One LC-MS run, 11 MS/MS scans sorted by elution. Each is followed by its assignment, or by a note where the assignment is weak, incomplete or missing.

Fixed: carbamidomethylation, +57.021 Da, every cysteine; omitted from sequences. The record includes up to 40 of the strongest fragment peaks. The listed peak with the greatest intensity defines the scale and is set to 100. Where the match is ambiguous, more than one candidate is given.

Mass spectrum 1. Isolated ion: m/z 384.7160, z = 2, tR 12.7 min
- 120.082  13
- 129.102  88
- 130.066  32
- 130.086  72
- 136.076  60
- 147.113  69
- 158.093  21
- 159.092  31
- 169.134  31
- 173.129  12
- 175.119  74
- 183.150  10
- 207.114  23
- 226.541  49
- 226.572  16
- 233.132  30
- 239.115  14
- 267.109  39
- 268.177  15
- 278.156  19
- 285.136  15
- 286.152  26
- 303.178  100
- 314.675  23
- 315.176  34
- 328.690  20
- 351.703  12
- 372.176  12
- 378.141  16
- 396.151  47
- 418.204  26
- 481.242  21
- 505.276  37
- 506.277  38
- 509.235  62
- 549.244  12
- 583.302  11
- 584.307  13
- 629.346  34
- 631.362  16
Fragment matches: none made
Matches: unassigned

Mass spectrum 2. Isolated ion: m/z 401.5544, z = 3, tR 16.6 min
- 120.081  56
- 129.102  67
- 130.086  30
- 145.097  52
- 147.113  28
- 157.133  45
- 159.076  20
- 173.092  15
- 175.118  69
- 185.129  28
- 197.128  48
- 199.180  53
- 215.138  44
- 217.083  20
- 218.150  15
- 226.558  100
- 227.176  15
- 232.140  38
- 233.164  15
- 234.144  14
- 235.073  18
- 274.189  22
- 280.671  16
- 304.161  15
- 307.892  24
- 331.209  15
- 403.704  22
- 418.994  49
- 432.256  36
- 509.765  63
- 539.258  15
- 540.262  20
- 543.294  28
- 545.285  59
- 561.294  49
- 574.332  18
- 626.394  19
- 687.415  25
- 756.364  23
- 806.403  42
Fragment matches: none made
Matches: unassigned

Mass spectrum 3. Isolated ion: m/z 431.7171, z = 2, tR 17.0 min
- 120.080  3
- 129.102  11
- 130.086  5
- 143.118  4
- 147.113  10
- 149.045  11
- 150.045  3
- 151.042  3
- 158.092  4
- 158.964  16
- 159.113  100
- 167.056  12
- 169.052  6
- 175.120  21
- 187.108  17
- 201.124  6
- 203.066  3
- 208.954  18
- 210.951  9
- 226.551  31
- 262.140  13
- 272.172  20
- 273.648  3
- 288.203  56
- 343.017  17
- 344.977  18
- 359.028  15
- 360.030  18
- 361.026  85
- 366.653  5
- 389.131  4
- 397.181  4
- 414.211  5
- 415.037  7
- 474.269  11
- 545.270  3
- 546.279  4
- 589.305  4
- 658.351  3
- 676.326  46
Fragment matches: 175.120 = y1 +R | 288.203 = y2 +I | 474.269 = y4 +AD | 589.305 = y5 +D | 676.326 = y6 +S | 187.108 = b2 +SV | 158.092 = y1-NH3 | 159.113 = a2 | 203.066 = int(SD) | 389.131 = int(SDAD)
Matches:
* SVSDADIR, 0.80
* anything else, 0.20

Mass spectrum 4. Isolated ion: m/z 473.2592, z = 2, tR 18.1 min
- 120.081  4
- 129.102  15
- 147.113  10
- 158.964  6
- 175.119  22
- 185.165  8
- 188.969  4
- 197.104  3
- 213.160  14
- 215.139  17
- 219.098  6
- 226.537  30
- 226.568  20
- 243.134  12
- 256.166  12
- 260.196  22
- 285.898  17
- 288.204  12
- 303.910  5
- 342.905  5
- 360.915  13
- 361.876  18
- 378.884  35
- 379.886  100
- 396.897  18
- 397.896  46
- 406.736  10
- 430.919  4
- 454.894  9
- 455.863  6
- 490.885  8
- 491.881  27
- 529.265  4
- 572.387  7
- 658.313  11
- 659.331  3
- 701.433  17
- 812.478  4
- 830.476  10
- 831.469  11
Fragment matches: 175.119 = y1 +R | 288.204 = y2 +I | 701.433 = y5 +RKE | 830.476 = y6 +E | 529.265 = b4 | 658.313 = b5 +E | 812.478 = y6-H2O | 406.736 = y6-H2O++
Matches:
* DERKEIR, 0.75
* anything else, 0.25

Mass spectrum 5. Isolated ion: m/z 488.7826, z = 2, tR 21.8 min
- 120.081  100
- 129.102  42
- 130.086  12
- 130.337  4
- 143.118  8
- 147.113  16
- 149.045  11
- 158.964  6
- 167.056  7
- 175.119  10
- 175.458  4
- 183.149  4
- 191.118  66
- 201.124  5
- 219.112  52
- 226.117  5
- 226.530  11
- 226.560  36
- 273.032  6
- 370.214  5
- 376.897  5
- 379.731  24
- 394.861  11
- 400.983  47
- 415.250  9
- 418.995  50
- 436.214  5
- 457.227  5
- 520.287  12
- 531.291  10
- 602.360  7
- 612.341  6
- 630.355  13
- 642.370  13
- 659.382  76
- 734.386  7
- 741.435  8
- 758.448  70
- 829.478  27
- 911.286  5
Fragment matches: 147.113 = y1 +K | 602.360 = y5 | 659.382 = y6 +G | 758.448 = y7 +V | 379.731 = y7++ | 829.478 = y8 +A | 415.250 = y8++ | 219.112 = b2 +FA | 129.102 = y1-H2O | 130.086 = y1-NH3 | 191.118 = a2 | 120.081 = imm(F)
Matches:
* FAVGGRLEK, 0.85
* anything else, 0.15
Formula: C44H73N13O12
Theoretical neutral mass: 975.5502 Da

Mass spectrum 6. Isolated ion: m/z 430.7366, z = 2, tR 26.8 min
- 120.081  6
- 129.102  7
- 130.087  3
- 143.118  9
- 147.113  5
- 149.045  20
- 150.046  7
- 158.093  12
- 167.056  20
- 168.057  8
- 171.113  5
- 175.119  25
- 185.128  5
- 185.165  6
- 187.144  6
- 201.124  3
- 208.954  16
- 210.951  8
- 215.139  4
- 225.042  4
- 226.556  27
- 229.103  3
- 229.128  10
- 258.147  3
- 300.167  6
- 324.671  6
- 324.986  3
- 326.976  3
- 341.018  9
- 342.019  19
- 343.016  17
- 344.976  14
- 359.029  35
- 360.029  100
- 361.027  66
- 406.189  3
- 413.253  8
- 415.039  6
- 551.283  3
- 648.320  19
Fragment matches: 175.119 = y1 +R | 406.189 = y3 +CA | 648.320 = y5 +LE | 158.093 = y1-NH3 | 229.128 = y2-NH3 | 185.165 = a2
Matches:
* LVLECAR, 0.25
* anything else, 0.75

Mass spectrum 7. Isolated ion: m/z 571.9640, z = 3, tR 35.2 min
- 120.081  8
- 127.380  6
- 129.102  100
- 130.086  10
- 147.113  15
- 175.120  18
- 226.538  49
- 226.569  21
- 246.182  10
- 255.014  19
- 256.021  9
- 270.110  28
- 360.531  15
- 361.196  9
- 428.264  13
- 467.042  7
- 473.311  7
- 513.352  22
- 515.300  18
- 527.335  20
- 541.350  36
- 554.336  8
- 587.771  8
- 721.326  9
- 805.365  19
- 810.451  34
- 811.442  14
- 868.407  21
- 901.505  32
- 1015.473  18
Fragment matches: 147.113 = y1 +K | 246.182 = y2 +V | 805.365 = y7 | 428.264 = b4 | 541.350 = b5 +L | 810.451 = b8 +PGD | 129.102 = y1-H2O | 130.086 = y1-NH3 | 513.352 = a5 | 270.110 = int(PGD)
Matches:
* RSLALPGDVSNENDVK, 0.90
Formula: C71H120N22O27
Theoretical neutral mass: 1712.8693 Da

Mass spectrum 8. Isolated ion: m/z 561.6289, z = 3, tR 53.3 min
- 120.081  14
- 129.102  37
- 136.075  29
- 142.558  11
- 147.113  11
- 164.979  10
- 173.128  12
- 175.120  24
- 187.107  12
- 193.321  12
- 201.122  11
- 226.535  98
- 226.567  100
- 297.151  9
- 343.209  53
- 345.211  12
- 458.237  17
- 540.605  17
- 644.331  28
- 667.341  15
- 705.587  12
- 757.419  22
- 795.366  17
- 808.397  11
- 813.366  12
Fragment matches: 175.120 = y1 +R | 343.209 = y3 +PA | 458.237 = y4 +D | 644.331 = y6 +SV | 757.419 = y7 +L | 813.366 = b8 | 795.366 = b8-H2O
Matches:
* TSTGHDLTILSVDPAR, 0.90
Formula: C71H119N21O26
Theoretical neutral mass: 1681.8635 Da

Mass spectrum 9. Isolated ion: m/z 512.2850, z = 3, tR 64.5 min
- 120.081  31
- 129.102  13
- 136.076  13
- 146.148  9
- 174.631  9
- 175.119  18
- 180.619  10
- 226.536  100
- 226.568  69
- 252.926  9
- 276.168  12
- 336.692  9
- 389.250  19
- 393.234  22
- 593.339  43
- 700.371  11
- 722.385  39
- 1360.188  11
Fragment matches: 175.119 = y1 +R | 276.168 = y2 +T | 389.250 = y3 +L | 593.339 = y5 +GF | 722.385 = y6 +E | 700.371 = b6 | 120.081 = imm(F) | 136.076 = imm(Y)
Matches:
* HKYASLLEGFLTR, 0.95
Formula: C71H111N19O19
Theoretical neutral mass: 1533.8304 Da

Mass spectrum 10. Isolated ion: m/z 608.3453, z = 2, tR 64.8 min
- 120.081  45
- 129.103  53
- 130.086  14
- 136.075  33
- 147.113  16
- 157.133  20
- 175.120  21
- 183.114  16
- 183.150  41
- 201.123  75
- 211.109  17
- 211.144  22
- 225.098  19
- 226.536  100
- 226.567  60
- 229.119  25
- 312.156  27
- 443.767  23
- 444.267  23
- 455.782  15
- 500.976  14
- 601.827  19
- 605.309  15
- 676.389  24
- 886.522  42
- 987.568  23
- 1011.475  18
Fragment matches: 147.113 = y1 +K | 676.389 = y6 | 886.522 = y8 +PL | 443.767 = y8++ | 987.568 = y9 +T | 229.119 = b2 +EV | 129.103 = y1-H2O | 130.086 = y1-NH3 | 211.109 = b2-H2O | 312.156 = b3-H2O | 201.123 = a2 | 444.267 = y8++ isotope
Matches:
* EVTPLTELVSK, 0.90
Formula: C54H94N12O19
Theoretical neutral mass: 1214.6758 Da

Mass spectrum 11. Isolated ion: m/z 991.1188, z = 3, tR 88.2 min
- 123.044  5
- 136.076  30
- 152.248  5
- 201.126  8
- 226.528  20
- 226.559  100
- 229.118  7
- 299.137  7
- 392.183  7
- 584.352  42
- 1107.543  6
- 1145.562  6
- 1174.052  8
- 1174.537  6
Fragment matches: 584.352 = y5 | 1145.562 = y10 | 229.118 = b2 +DL | 392.183 = b3 +Y | 201.126 = a2 | 136.076 = imm(Y)
Matches:
* DLYYAPEEPHGYIDYPFSDDPRAQL, 0.60
* anything else, 0.40

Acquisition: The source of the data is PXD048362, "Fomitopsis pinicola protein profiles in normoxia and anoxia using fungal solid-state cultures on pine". Species: Fomitopsis pinicola. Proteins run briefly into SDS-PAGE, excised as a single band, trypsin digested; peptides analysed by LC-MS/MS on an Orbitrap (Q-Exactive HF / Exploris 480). The proteins were cleaved with trypsin. Spectra were acquired on Orbitrap Exploris 480.